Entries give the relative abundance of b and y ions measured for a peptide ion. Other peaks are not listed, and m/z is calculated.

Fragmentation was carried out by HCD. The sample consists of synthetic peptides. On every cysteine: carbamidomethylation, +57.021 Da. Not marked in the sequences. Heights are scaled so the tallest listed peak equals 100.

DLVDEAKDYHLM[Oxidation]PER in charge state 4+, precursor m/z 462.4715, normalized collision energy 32
175.12 34 y1
229.12 43 b2
331.17 13 y5^2
399.70 23 y6^2
401.21 69 y3
425.88 17 y10^3
468.89 10 y11^3
481.23 58 y7^2
507.23 100 y12^3
538.75 30 y8^2
540.26 84 y13^3
548.25 29 y4
602.79 34 y9^2
638.31 53 y10^2
661.33 45 y5
702.83 28 y11^2
760.35 68 y12^2
798.39 13 y6
961.46 11 y7

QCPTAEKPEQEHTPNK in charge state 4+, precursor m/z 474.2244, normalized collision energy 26
147.11 2 y1
261.16 1 y2
289.10 6 b2
298.66 2 y5^2
358.21 5 y3
360.51 2 y9^3
403.21 1 y10^3
446.22 1 y11^3
456.72 1 b8^2
459.26 3 y4
469.90 6 y12^3
503.58 5 y13^3
535.93 100 y14^3
540.26 16 y9^2
583.26 4 b15^3
589.28 4 y15^3
596.32 1 y5
604.31 2 y10^2
668.83 2 y11^2
687.28 1 b6
704.35 8 y12^2
725.36 1 y6
754.87 9 y13^2
803.40 1 y14^2
853.42 1 y7
1079.51 1 y9

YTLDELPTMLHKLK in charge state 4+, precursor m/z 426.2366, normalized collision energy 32
147.11 31 y1
260.20 20 y2
263.18 4 y4^2
265.12 36 b2
319.72 5 y5^2
323.20 30 y8^3
378.20 3 b3
385.24 9 y6^2
388.29 21 y3
435.77 25 y7^2
484.29 100 y8^2
493.23 36 b4
525.35 31 y4
605.35 3 y10^2
622.27 19 b5
638.43 27 y5
769.48 36 y6
870.52 40 y7
967.58 3 y8

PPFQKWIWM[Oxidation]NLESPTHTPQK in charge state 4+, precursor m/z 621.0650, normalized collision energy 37
147.11 54 y1
195.11 8 b2
275.17 15 y2
305.67 15 y5^2
342.18 12 b3
372.22 100 y3
392.71 12 b6^2
404.72 17 y7^2
448.24 20 y8^2
449.25 10 b7^2
470.24 24 b4
473.27 43 y4
512.76 6 y9^2
542.29 7 b8^2
598.33 36 b5
610.33 27 y5
615.81 13 b9^2
626.32 9 y11^2
672.83 17 b10^2
711.38 16 y6
729.37 6 b11^2
784.41 13 b6
808.43 41 y7
837.41 6 b13^2
895.46 33 y8
897.50 23 b7
1006.51 8 y16^2
1024.51 15 y9

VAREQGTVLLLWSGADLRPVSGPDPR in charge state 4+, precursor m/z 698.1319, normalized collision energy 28
171.11 1 b2
175.12 2 y1
272.17 100 y2
327.21 1 b3
371.70 2 b7^2
387.20 1 y3
412.72 2 y8^2
421.23 7 b8^2
456.26 1 b4
477.77 20 b9^2
490.77 1 y9^2
534.31 18 b10^2
537.27 3 y15^3
547.31 7 y10^2
574.97 1 y16^3
584.32 1 b5
590.86 6 b11^2
604.82 2 y11^2
640.34 3 y12^2
641.34 1 b6
668.85 22 y13^2
683.38 1 y19^3
683.90 5 b12^2
712.37 36 y14^2
727.41 3 b13^2
742.38 4 b7
769.43 2 b22^3
791.44 1 b15^2
801.78 8 b23^3
805.41 47 y15^2
824.43 4 y8
841.45 13 b8
861.95 16 y16^2
918.49 7 y17^2
954.54 16 b9
975.03 2 y18^2
1067.62 15 b10
1180.70 12 b11

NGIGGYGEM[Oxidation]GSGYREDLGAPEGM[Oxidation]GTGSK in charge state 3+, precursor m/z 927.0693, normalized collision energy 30
147.11 1 y1
172.07 100 b2
234.14 4 y2
285.16 79 b3
291.17 6 y3
342.18 8 b4
392.21 5 y4
399.20 2 b5
440.20 19 y9^2
449.24 12 y5
475.72 3 y10^2
562.26 3 b6
596.27 1 y6
653.29 15 y7
760.85 4 y15^2
782.33 3 y8
830.34 2 b16^2
842.39 2 y16^2
870.90 6 y17^2
879.39 45 y9
914.41 4 y18^2
915.39 5 b18^2
942.92 16 y19^2
950.42 5 y10
1007.45 13 y11
1016.44 9 y20^2
1080.96 5 y21^2
1109.47 26 y22^2
1120.53 9 y12
1191.00 7 y23^2
1219.52 12 y24^2
1235.56 1 y13
1248.03 57 y25^2
1304.57 2 y26^2